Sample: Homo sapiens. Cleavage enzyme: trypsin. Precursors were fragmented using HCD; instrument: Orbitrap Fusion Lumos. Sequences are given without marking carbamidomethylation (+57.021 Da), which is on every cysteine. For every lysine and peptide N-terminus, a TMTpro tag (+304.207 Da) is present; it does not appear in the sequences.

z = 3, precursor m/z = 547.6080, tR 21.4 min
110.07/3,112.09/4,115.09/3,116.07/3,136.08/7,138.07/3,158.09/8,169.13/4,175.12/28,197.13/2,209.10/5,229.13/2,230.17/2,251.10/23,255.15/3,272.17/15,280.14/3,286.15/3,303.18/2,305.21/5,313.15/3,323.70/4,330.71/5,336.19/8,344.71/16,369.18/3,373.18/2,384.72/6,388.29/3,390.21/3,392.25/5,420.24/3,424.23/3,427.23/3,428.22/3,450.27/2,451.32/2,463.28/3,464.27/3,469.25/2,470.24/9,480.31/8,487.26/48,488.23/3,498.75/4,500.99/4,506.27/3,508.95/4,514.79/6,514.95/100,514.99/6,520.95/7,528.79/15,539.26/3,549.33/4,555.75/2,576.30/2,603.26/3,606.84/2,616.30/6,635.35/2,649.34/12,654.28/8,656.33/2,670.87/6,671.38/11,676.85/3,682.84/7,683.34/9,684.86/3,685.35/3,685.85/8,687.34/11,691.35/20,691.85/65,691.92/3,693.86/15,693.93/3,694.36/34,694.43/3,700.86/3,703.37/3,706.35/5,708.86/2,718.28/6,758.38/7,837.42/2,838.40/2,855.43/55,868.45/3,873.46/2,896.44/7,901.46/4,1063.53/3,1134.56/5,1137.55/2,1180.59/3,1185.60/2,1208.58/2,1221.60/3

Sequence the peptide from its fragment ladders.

Precursor m/z 547.6080 at 3+ works out to 1639.802 Da neutral mass.

From the C-terminus, the y series, with water plus one proton (19.018) as its origin:
y1 175.12: +156.10 = R
y 303.18: +128.06 = tentatively Q, or A + G, order unknown
y 390.21: +87.03 = S
y 487.26: +97.05 = P
y 616.30: +129.04 = E
y 687.34: +71.04 = A
y 758.38: +71.04 = A
y 855.43: +97.05 = P
Delta mass, final y ion to intact peptide (MH+): 785.38 = a stretch that the mass alone does not identify

b series, read from the N-terminus, beginning at a proton (1.007):
b1 392.25: +391.24 = S with the terminal +304.21
b2 463.28: +71.03 = A

Across the two ladders, b 463.28 to the complement of y 855.43: 323.11 = tentatively C(+57.02) + Y, order unknown

So far the sequence reads SA<gap 323.11>PAAEPS<gap 128.06>R, with masses in place of the unread parts.

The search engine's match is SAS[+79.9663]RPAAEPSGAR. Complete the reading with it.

S[+79.9663]R weighs 323.099, for the gap of 323.11.
GA weighs 128.059, for the gap of 128.06.
Total: 1639.800 Da calculated, 1639.802 Da from the precursor.

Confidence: 0.99
Assignments:
imm(R-NH3): 112.09
y1-NH3+: 158.09
y1+: 175.12
y2-NH3+: 229.13
y3-NH3+: 286.15
y3+: 303.18
tag ion: 305.21
internal PSGA: 313.15
b4-H3PO4++: 344.71
internal PAAE: 369.18
y4-NH3+: 373.18
y4+: 390.21
b1+: 392.25
y9++: 428.22
b2+: 463.28
b7-H3PO4++: 464.27
y5-H2O+: 469.25
y5-NH3+: 470.24
y5+: 487.26
y10++: 506.27
prec-H3PO4+++: 514.95
b8-H3PO4++: 528.79
y12-H3PO4++: 576.30
y6+: 616.30
b11-H3PO4++: 649.34
b12-H3PO4++: 684.86
y7+: 687.34
y8+: 758.38
y9-H2O+: 837.42
y9-NH3+: 838.40
y9+: 855.43